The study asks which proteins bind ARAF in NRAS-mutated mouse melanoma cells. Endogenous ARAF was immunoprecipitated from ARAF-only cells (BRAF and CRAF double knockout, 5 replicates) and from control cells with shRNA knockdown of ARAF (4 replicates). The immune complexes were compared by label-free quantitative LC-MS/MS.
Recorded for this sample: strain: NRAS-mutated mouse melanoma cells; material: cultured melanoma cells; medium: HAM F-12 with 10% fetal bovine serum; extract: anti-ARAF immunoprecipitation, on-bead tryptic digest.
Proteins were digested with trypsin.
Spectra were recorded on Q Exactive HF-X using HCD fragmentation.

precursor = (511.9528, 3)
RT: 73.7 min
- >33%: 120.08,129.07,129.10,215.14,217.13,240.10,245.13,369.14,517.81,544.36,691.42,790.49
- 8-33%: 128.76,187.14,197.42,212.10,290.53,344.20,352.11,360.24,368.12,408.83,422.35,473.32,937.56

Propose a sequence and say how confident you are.
  EQEIPFVFALGRK: 0.99

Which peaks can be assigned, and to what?
360.24 -> y3, 473.32 -> y4, 544.36 -> y5, 691.42 -> y6, 790.49 -> y7, 937.56 -> y8, 517.81 -> y9++, 129.10 -> y1-H2O, 240.10 -> b2-H2O, 369.14 -> b3-H2O, 217.13 -> int PF-CO, 245.13 -> int PF, 344.20 -> int PFV, 120.08 -> Imm-F

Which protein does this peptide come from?
Selenocysteine insertion sequence-binding protein 2-like (Secisbp2l, Q6A098), residues 760 to 772.